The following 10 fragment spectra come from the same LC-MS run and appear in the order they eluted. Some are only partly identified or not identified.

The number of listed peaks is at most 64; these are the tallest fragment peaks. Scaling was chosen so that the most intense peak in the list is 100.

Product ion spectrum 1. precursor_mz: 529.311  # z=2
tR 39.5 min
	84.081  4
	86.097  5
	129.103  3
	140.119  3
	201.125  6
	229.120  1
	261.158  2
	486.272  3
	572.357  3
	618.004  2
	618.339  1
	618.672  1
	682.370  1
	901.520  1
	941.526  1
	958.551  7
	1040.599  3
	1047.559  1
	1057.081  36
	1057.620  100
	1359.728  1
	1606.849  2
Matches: {"RTLDGRLQV": "90%"}
Calculated mass: 1056.6040 Da
Matched intensity: 7%
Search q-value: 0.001
Protein's organism: Homo sapiens
Explained peaks: y5 (572.357) | y8 (901.520) | b4 (486.272) | y2-NH3 (229.120) | b6-NH3 (682.370) | immonium L/I (86.097)

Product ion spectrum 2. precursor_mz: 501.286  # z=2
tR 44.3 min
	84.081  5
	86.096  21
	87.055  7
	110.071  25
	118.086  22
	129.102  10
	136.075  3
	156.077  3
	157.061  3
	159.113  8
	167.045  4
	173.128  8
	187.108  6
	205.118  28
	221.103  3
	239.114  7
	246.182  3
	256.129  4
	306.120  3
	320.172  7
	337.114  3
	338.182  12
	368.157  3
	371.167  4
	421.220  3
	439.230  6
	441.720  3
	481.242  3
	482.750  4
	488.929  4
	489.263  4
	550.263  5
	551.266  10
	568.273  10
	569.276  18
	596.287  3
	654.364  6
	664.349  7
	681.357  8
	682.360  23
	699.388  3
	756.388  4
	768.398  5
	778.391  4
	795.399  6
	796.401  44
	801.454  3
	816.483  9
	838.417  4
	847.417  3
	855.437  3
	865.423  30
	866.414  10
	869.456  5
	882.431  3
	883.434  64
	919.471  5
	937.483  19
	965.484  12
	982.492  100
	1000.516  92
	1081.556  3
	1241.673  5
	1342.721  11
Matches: {"GQTQVEIKV": "85%"}
Calculated mass: 1000.5553 Da
Matched intensity: 8%
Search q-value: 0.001
Protein's organism: Homo sapiens
Explained peaks: y1 (118.086) | y2 (246.182) | y7 (816.483) | b7 (756.388) | immonium K-NH3 (84.081) | immonium L/I (86.096)
Likely also present: SLHTELNSV, 2+, precursor 500.26. Ions: y2 (205.118) | b3 (338.182) | b4 (439.230) | b5 (568.273) | b6 (681.357) | b7 (795.399) | b8 (882.431)

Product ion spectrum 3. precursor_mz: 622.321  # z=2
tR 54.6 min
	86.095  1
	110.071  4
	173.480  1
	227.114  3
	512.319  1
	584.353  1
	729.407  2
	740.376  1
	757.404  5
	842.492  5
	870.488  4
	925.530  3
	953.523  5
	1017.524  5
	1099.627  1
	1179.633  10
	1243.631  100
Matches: {"RLLEMNLM[+15.9949]HA": "90%"}
Calculated mass: 1242.6213 Da
Matched intensity: 89%
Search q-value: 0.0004
Protein's organism: Homo sapiens
Explained peaks: y2 (227.114) | b4 (512.319) | b6 (757.404) | b7 (870.488) | b8 (1017.524) | b6-NH3 (740.376) | b8-CH4SO (953.523) | a6 (729.407) | a7 (842.492) | p (1243.631) | immonium L/I (86.095) | immonium H (110.071)

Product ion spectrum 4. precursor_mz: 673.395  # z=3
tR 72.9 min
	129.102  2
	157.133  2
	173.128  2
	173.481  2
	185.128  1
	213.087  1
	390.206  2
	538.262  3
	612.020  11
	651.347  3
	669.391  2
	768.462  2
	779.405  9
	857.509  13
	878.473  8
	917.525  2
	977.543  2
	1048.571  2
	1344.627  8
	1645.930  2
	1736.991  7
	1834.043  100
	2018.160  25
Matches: {"ALPPGSQALQVVPDLSKKVA": "60%"}
Explained peaks: y8 (857.509) | y17 (1736.991) | y18 (1834.043) | y18^2 (917.525) | y18^3 (612.020) | b2 (185.128) | b7 (651.347) | a2 (157.133) | p (2018.160) | int. PD (213.087) | int. PPGSQA (538.262) | int. PDLSKK (669.391)

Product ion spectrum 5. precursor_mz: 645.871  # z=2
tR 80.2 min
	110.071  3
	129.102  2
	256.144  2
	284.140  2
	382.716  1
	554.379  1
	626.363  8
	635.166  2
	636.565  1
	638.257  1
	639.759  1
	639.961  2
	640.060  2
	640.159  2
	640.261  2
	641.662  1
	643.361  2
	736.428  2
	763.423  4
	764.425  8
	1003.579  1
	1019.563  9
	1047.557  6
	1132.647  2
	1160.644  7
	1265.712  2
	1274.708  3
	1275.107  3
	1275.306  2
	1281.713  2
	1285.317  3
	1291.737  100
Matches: {"RLLQDHPWLL": "60%"}
Explained peaks: b5 (626.363) | b6 (763.423) | immonium H (110.071)

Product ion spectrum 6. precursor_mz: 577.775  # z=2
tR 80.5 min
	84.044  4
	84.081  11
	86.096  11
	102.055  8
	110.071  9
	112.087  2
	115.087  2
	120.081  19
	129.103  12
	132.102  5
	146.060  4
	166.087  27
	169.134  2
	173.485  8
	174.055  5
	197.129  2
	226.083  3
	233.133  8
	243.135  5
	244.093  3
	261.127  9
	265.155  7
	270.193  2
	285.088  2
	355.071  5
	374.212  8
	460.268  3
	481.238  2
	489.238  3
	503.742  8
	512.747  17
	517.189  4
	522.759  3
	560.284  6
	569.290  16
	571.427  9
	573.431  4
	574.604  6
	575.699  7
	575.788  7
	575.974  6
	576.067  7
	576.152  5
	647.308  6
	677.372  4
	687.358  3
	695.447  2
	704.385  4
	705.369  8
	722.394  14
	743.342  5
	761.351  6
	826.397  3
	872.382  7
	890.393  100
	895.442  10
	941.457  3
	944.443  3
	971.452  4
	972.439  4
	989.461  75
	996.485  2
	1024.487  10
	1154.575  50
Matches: {"M[+15.9949]LIDGTNEVF": "99%"}
Calculated mass: 1153.5325 Da
Matched intensity: 52%
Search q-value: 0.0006
Protein's organism: Homo sapiens
Explained peaks: y1 (166.087) | y2 (265.155) | b2 (261.127) | b3 (374.212) | b4 (489.238) | b6 (647.308) | b7 (761.351) | b8 (890.393) | b9 (989.461) | b2-CH4SO (197.129) | b7-H2O (743.342) | b8-CH4SO (826.397) | b8-H2O (872.382) | b9-H2O (971.452) | b9-NH3 (972.439) | a2 (233.133) | int. NE-H2O (226.083) | int. NE (244.093) | immonium E-H2O (84.044) | immonium L/I (86.096) | immonium E (102.055) | immonium F (120.081)

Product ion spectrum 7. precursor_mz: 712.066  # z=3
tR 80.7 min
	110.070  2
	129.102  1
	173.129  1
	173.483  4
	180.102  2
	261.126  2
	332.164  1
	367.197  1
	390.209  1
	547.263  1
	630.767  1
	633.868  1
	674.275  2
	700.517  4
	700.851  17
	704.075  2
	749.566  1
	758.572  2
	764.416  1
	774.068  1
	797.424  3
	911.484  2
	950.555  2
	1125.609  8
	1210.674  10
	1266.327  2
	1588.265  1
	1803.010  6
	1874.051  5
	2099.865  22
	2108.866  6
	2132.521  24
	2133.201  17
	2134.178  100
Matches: {"IM[+15.9949]APAPTVLVPTVSMVGKHLG": "60%"}
Explained peaks: y11 (1125.609) | y18 (1803.010) | y19 (1874.051) | b2 (261.126) | b3 (332.164) | b8 (797.424) | p (2134.178) | immonium H (110.070)

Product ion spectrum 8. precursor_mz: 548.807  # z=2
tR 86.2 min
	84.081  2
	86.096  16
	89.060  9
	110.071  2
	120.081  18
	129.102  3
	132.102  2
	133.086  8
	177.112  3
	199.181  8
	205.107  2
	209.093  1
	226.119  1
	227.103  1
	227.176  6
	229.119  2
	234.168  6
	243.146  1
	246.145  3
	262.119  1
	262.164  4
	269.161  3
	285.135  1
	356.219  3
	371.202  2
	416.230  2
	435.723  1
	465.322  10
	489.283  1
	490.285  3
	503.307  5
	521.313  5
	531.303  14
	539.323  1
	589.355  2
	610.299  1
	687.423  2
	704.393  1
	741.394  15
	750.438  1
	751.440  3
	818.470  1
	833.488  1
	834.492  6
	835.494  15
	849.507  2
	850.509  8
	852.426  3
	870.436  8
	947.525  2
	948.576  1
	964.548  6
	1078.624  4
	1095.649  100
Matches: {"LLEPEVFHL": "99%"}
Calculated mass: 1095.5964 Da
Matched intensity: 27%
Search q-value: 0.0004
Protein's organism: Homo sapiens
Explained peaks: y1 (132.102) | y2 (269.161) | y3 (416.230) | y6 (741.394) | y6^2 (371.202) | y7 (870.436) | y7^2 (435.723) | b2 (227.176) | b3 (356.219) | y7-H2O (852.426) | a2 (199.181) | int. PEVFH (610.299) | immonium L/I (86.096) | immonium H (110.071) | immonium F (120.081)

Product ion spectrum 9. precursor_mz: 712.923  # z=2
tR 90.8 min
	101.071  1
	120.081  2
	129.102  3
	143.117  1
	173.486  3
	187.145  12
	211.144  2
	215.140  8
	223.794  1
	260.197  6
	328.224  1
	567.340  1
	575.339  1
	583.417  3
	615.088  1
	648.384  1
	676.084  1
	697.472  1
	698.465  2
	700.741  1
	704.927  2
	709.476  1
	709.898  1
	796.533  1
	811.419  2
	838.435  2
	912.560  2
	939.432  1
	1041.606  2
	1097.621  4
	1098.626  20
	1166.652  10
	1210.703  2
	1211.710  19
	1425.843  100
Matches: {"TLIGEDVNPLIKL": "99%"}
Calculated mass: 1423.8286 Da
Matched intensity: 17%
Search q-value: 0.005
Protein's organism: Homo sapiens
Explained peaks: y2 (260.197) | y5 (583.417) | y7 (796.533) | y10 (1097.621) | y11 (1210.703) | b2 (215.140) | b3 (328.224) | a2 (187.145)

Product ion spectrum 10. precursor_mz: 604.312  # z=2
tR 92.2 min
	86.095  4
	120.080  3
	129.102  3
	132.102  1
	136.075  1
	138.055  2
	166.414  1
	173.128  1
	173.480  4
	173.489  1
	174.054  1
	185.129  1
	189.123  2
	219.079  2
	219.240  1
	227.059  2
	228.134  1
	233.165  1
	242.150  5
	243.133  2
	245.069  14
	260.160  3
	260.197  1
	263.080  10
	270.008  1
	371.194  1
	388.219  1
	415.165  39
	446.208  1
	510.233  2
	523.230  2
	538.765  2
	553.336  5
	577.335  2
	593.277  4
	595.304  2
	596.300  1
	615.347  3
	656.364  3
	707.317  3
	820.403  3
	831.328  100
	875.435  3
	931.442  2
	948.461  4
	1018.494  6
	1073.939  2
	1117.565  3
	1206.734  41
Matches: {"AM[+15.9949]LNFNLQQL": "90%"}
Calculated mass: 1206.6067 Da
Matched intensity: 15%
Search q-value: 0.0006
Protein's organism: Homo sapiens
Explained peaks: y1 (132.102) | y2 (260.160) | y3 (388.219) | y5 (615.347) | b2 (219.079) | b4 (446.208) | b5 (593.277) | b6 (707.317) | b7 (820.403) | b8 (948.461) | y2-H2O (242.150) | y2-NH3 (243.133) | y3-NH3 (371.194) | b8-NH3 (931.442) | p-H2O^2 (595.304) | immonium L/I (86.095) | immonium F (120.080)

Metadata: Organism of origin: Homo sapiens. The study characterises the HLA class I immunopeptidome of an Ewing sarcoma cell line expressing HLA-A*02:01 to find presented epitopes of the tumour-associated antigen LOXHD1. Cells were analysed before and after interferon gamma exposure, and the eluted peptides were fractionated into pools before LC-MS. Experimental condition: run type: fraction series; strain: SK-N-MC expressing HLA-A*02:01; material: cells; health: Ewing sarcoma; treatment: untreated; extract: HLA class I peptides (bb7.2 immunoprecipitation); fraction: 6. These are peptides measured without any protease digest. Measured on Orbitrap Fusion.